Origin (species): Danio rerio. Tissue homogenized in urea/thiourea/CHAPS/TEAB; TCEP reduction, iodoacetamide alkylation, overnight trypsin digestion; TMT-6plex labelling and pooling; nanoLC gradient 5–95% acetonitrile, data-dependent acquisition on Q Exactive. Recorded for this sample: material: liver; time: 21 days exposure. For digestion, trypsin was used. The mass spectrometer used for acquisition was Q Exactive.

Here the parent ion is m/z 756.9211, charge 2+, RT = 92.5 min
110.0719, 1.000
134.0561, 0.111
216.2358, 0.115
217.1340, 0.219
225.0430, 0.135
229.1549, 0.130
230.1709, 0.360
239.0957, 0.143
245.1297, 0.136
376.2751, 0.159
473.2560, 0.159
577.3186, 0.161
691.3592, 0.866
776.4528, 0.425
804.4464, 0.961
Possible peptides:
  (+229.16)-EFANIHPFVPL, 60%
Precursor neutral mass: 1511.828 Da
Marked peaks:
110.0719, 1.000 [Imm-H]
134.0561, 0.111 [?]
216.2358, 0.115 [?]
217.1340, 0.219 [internal PF-CO]
225.0430, 0.135 [?]
229.1549, 0.130 [y2]
230.1709, 0.360 [cleaved tag]
239.0957, 0.143 [?]
245.1297, 0.136 [internal PF]
376.2751, 0.159 [?]
473.2560, 0.159 [?]
577.3186, 0.161 [b3]
691.3592, 0.866 [b4]
776.4528, 0.425 [a5]
804.4464, 0.961 [b5]